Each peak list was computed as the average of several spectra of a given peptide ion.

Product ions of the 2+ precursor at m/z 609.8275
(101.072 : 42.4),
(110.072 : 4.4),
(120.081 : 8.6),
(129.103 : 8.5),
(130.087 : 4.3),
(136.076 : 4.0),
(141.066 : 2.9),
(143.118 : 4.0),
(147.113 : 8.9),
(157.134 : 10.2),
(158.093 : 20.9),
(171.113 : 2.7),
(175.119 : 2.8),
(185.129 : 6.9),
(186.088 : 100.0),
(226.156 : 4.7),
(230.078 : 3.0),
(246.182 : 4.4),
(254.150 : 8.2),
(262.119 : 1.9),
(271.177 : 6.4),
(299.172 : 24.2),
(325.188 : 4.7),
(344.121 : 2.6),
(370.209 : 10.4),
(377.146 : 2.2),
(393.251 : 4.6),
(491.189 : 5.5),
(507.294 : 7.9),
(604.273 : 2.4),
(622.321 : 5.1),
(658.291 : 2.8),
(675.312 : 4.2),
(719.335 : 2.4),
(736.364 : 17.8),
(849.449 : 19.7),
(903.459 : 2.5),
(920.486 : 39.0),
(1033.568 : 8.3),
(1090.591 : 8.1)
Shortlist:
1. [Carbamidomethyl]-AGIALNDNFVK (confident)
PTMs: carbamidomethylation on the N-terminus
Molecular formula: C54H87N15O17
Theoretical neutral mass: 1217.6404 Da
From protein: Glyceraldehyde-3-phosphate dehydrogenase A (gapA, P0A9B2)
Position in protein: 297-307
Residues whose order the peaks leave open: none
Interpreted peaks: 101.07 is a1, 120.08 is F immonium, 129.10 is y1-H2O, 130.09 is y1-NH3, 143.12 is internal GI-CO, 147.11 is y1, 157.13 is internal IA-CO, 158.09 is a2, 171.11 is internal GI, 185.13 is internal IA, 186.09 is b2, 230.08 is internal ND, 246.18 is y2, 262.12 is internal NF, 271.18 is a3, 299.17 is b3, 344.12 is internal NDN, 370.21 is b4, 377.15 is internal DNF, 393.25 is y3, 491.19 is internal NDNF, 507.29 is y4, 622.32 is y5, 719.34 is y6-NH3, 736.36 is y6, 849.45 is y7, 903.46 is y8-NH3, 920.49 is y8, 1033.57 is y9, 1090.59 is y10

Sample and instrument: The sample originates from Escherichia coli. Method used for fragmentation: HCD.